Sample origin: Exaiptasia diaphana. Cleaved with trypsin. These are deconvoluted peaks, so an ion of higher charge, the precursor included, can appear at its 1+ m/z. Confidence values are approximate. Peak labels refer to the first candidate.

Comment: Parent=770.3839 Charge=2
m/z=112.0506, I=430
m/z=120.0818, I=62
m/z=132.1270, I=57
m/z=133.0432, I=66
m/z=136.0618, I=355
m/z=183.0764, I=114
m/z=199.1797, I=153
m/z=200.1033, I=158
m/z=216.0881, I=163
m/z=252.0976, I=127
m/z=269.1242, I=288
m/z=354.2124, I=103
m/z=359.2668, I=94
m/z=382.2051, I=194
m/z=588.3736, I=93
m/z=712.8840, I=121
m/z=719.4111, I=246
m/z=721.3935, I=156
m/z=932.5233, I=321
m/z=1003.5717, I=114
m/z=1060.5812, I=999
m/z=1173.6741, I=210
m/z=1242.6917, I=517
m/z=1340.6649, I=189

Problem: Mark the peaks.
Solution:
y3 +VLK 359.27
y5 +QT 588.37
y6 +M 719.41
y8 +NV 932.52
y9 +A 1003.57
y10 +G 1060.58
y11 +L 1173.67
y12 +S(+79.97) 1340.66
b2 +AQ 200.10
y12-H3PO4 1242.69
b2-NH3 183.08
b3-H3PO4 269.12
b4-H3PO4 382.21
precursor-H3PO4++ 721.39

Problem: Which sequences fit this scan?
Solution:
1) AQS(+79.97)LGANVMQTVLK, 0.99

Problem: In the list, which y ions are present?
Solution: y3, y5, y6, y8, y9, y10, y11 and y12.

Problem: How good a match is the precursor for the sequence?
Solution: Against the calculated m/z of 770.3837, the error is +0.3 ppm.

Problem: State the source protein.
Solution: Uncharacterized protein (A0A913XVB8), residues 327 to 340.